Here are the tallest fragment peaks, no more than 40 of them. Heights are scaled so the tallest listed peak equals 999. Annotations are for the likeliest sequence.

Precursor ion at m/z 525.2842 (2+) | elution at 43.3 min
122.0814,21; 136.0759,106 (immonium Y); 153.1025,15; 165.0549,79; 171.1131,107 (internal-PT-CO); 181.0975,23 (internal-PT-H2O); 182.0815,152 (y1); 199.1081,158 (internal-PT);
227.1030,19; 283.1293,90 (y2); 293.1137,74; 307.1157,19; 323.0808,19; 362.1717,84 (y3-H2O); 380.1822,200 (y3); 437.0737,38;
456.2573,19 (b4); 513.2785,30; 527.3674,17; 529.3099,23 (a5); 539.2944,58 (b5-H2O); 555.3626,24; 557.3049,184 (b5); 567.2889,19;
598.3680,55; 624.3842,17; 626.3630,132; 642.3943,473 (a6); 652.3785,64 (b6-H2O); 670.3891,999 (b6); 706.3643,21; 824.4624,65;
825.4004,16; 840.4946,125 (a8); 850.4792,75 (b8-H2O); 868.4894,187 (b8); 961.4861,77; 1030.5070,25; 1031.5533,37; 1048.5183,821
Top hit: DRLATLPTY (prob. 99%)
Modifications: none
Chemical formula: C47H76N12O15
Monoisotopic mass: 1048.5553 Da
Mass error: -1.4 ppm
Explained intensity: 66%
Bonds covered: 5 of 8
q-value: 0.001
Protein: Large ribosomal subunit protein uL10 (rplJ, P0A7J5)
Species: Escherichia coli
Peptide ends: one end was not made by the enzyme
Order not shown by the fragments: D1-A4

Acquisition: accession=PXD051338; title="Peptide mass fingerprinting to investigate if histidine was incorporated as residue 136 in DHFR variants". The sample comes from Escherichia coli. The study tests whether a D-arm-less suppressor tRNA (mini HisT) is accepted by the E. coli translation machinery. DHFR variants with a GTA codon at position 136 were made in a modified PURE in vitro translation system with or without mini HisT, and gel bands were analysed by peptide mass fingerprinting to see whether histidine or valine was incorporated at residue 136. Conditions of this sample: material: SDS-PAGE gel band of in vitro translated DHFR (PURE system); extract: in-gel Asp-N digest. enzyme=Asp-N. The peptides were measured on Orbitrap Exploris 480.